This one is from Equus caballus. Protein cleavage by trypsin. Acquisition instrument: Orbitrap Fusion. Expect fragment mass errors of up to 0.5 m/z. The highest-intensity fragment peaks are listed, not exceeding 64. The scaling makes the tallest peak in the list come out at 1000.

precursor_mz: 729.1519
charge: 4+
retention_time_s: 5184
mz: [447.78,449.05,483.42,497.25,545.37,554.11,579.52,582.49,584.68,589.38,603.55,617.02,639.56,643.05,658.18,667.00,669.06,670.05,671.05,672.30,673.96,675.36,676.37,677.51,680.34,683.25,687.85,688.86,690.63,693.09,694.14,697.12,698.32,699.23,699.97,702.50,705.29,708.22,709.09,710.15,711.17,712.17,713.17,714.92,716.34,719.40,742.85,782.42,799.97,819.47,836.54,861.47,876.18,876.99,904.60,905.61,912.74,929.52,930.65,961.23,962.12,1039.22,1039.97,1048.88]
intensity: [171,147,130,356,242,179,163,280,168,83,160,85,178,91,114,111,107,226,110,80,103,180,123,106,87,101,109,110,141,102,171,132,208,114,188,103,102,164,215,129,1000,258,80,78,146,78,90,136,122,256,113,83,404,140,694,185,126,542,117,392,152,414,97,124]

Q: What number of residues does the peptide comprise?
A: 27 residues in total.

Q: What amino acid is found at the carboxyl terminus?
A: Lysine (K).

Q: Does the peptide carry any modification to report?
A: Nope.

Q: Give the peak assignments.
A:
- 690.63: y6
- 876.18: y16++
- 904.60: y17++ +G
- 961.23: y18++ +L
- 1039.22: y20++ +GV
- 929.52: y26+++
- 447.78: b8++
- 497.25: b9++ +V
- 582.49: b11++ +LG

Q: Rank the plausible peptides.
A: KAEEEHLGVLGPQLHADVGDKVAIIFK, 99%

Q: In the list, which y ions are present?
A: y6, y16, y17, y18, y20 and y26.

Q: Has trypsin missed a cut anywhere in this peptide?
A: 2, C-terminal to K1 and K21.

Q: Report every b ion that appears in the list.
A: b8, b9 and b11.

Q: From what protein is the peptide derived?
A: Ceruloplasmin (CP, F6PQ46), residues 799 to 825.